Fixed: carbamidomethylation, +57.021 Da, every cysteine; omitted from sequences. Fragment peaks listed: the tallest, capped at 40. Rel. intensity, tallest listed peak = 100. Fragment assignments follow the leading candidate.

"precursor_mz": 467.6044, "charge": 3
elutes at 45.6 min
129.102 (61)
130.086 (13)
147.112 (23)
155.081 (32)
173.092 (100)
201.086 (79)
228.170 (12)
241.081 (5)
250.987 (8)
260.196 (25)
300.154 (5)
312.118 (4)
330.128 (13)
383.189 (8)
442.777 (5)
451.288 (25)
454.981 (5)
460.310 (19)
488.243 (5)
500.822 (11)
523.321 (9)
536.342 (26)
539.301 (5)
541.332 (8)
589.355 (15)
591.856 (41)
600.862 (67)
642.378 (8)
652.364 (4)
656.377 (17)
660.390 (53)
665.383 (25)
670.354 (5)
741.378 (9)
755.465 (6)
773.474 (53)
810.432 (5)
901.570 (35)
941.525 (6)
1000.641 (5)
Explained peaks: 147.112 y1 +K, 260.196 y2 +L, 460.310 y4 +SI, 589.355 y5 +E, 660.390 y6 +A, 773.474 y7 +I, 901.570 y8 +K, 451.288 y8^2, 1000.641 y9 +V, 500.822 y9^2, 536.342 y10^2 +A, 600.862 y11^2 +E, 665.383 y12^2 +E, 201.086 b2 +AE, 330.128 b3 +E, 129.102 y1-18, 130.086 y1-17, 642.378 y6-18, 755.465 y7-18, 442.777 y8-17^2, 591.856 y11-18^2, 656.377 y12-18^2, 312.118 b3-18, 173.092 a2, 228.170 int. VK, 300.154 int. EAV
Ranking:
1. AEEAVKIAESILK: 99%
Elemental formula: C62H109N15O21
Monoisotopic mass: 1399.7922 Da
Bonds covered: 11 of 12
Species: Homo sapiens
Measured neutral mass: 1399.791 Da
Order taken from the database: S10-I11

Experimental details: Taxonomy: Homo sapiens. Protein cleavage by trypsin. These are HCD spectra.